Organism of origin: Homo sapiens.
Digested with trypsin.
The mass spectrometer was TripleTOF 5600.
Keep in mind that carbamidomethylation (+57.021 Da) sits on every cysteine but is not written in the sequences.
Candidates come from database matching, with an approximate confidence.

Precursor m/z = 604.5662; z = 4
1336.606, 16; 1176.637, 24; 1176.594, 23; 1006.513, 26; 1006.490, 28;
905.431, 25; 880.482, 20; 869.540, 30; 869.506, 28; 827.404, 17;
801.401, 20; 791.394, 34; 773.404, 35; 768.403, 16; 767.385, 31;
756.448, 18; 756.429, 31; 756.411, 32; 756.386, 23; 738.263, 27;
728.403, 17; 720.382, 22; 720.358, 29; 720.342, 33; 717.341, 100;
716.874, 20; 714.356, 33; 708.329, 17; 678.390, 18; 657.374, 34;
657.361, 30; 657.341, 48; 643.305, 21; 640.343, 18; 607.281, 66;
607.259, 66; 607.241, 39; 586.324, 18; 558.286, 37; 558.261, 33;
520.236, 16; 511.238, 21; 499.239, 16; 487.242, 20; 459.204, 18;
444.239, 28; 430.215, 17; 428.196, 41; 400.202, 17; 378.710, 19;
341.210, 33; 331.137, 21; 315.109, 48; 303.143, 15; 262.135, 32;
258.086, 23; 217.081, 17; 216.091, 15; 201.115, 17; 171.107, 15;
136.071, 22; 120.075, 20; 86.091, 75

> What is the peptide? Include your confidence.
VACVQVVIIPCGITNALSEEDK
ID confidence: 0.99

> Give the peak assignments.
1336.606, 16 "y12+"; 1176.637, 24 "unknown"; 1176.594, 23 "y11+"; 1006.513, 26 "unknown"; 1006.490, 28 "unknown";
905.431, 25 "y8+"; 880.482, 20 "unknown"; 869.540, 30 "unknown"; 869.506, 28 "b8+"; 827.404, 17 "unknown";
801.401, 20 "unknown"; 791.394, 34 "unknown"; 773.404, 35 "unknown"; 768.403, 16 "unknown"; 767.385, 31 "unknown";
756.448, 18 "unknown"; 756.429, 31 "unknown"; 756.411, 32 "b7+"; 756.386, 23 "unknown"; 738.263, 27 "unknown";
728.403, 17 "unknown"; 720.382, 22 "unknown"; 720.358, 29 "unknown"; 720.342, 33 "y6+"; 717.341, 100 "y13++";
716.874, 20 "unknown"; 714.356, 33 "unknown"; 708.329, 17 "y13-H2O++"; 678.390, 18 "unknown"; 657.374, 34 "unknown";
657.361, 30 "unknown"; 657.341, 48 "b6+"; 643.305, 21 "unknown"; 640.343, 18 "unknown"; 607.281, 66 "unknown";
607.259, 66 "y5+"; 607.241, 39 "unknown"; 586.324, 18 "unknown"; 558.286, 37 "unknown"; 558.261, 33 "b5+";
520.236, 16 "unknown"; 511.238, 21 "unknown"; 499.239, 16 "unknown"; 487.242, 20 "unknown"; 459.204, 18 "internal ACVQ";
444.239, 28 "unknown"; 430.215, 17 "b4+"; 428.196, 41 "internal IPCG"; 400.202, 17 "unknown"; 378.710, 19 "unknown";
341.210, 33 "unknown"; 331.137, 21 "unknown"; 315.109, 48 "unknown"; 303.143, 15 "a3+"; 262.135, 32 "y2+";
258.086, 23 "unknown"; 217.081, 17 "unknown"; 216.091, 15 "unknown"; 201.115, 17 "unknown"; 171.107, 15 "unknown";
136.071, 22 "unknown"; 120.075, 20 "unknown"; 86.091, 75 "unknown"

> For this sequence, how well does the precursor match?
The calculated m/z comes out at 604.5619, for an error of +7.1 ppm.

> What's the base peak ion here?
The peak at m/z 717.341 is y13++: the last 13 residues (PCGITNALSEEDK), charge 2+.

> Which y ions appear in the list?
y2, y5, y6, y8, y11, y12 and y13.